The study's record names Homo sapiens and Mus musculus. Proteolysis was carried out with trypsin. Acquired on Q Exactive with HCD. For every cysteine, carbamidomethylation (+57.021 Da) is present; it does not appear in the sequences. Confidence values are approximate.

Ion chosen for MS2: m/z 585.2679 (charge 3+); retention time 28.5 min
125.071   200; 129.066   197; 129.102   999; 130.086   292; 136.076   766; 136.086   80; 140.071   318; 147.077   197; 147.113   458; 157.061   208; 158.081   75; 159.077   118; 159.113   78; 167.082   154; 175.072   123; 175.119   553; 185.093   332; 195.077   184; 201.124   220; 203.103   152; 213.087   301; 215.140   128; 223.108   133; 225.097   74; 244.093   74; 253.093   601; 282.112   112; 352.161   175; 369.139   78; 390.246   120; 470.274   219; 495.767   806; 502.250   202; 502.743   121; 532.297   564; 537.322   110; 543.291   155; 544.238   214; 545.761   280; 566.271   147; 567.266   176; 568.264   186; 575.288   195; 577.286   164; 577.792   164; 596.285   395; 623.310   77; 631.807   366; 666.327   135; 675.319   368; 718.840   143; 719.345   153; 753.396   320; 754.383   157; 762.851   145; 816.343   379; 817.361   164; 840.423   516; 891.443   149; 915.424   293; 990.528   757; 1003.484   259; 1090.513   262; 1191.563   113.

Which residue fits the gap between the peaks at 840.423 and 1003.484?
The two peaks differ by 163.061; this matches tyrosine (Y), residue mass 163.063.

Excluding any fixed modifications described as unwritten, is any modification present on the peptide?
No reportable modification.

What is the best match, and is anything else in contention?
ETSSSATSYSSEFSKR (confident)

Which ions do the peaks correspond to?
136.076 → imm Y
175.119 → y1+
203.103 → a2+
213.087 → b2-H2O+
390.246 → y3+
502.250 → y8++
537.322 → y4+
545.761 → y9++
596.285 → y10++
631.807 → y11++
675.319 → y12++
718.840 → y13++
719.345 → y13++ iso1
753.396 → y6+
840.423 → y7+
1003.484 → y8+
1090.513 → y9+
1191.563 → y10+

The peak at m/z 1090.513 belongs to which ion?
m/z 1090.513 represents y9+, namely the last 9 residues (SYSSEFSKR), charge 1+.

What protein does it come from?
Exocyst complex component 7 (EXOC7, Q9UPT5, Homo sapiens), residues 528 to 543; the same sequence is also encoded elsewhere (other genes: 2).

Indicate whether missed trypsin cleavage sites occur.
Yes: after K15 (1 in all).